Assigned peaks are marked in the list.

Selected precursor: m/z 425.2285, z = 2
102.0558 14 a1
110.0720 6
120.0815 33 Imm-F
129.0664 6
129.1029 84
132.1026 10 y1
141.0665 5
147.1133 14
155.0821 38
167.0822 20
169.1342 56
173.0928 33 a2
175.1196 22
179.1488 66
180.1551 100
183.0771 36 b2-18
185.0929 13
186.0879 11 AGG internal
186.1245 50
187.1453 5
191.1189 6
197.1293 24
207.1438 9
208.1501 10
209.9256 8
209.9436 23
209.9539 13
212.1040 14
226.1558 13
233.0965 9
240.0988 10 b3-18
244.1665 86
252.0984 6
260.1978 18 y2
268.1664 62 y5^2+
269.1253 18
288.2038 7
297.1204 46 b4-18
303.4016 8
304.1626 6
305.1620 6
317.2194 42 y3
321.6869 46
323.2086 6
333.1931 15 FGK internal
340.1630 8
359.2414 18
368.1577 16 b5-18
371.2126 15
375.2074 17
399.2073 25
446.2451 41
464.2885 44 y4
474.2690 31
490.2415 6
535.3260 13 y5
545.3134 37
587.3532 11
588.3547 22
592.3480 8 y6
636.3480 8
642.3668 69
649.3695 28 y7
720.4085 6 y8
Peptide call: EAGGAFGKL
ID confidence: confident
Competing matches: none
Elemental formula: C38H60N10O12 | Theoretical neutral mass: 848.4392 Da | Mass error: +3.8 ppm | Intensity explained: 29% | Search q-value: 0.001 | Neutral mass: 848.442 Da | Residues the ladder does not order: none

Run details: The sample analysed here came from Drosophila melanogaster. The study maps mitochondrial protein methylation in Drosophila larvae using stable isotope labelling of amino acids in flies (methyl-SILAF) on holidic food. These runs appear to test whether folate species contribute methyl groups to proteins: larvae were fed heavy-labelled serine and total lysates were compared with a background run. The protease used was trypsin. Note that fragmentation was by HCD.